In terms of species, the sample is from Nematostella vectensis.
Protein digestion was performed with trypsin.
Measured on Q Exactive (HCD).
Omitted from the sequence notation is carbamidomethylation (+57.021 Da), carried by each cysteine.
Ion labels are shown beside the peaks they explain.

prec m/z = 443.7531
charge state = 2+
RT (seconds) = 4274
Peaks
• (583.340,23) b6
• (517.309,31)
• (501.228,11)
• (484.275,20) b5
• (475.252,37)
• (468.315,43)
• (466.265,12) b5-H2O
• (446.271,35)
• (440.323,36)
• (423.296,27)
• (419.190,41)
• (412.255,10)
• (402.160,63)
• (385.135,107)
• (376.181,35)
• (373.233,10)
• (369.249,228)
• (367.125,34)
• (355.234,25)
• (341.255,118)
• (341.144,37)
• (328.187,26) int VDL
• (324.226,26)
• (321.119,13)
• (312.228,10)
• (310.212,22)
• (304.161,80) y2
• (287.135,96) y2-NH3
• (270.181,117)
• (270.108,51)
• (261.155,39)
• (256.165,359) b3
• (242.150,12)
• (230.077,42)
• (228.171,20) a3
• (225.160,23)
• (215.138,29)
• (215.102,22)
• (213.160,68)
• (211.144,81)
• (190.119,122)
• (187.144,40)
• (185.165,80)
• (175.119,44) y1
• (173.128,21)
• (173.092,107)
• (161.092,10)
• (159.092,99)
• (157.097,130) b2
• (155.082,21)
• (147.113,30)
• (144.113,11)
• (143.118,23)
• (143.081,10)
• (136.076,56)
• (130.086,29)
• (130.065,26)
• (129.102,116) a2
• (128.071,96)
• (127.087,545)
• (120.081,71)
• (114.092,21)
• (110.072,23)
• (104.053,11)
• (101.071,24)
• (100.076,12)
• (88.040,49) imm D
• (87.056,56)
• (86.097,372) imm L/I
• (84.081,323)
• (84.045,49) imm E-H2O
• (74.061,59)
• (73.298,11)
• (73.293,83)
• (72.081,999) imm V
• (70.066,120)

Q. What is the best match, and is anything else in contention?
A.
1) GVVDLVER	85%

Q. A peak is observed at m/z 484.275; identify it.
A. Peak m/z 484.275 -> b5: the first 5 residues (GVVDL), charge 1+.

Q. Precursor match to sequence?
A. The theoretical m/z is 443.7533, which gives an error of -0.4 ppm.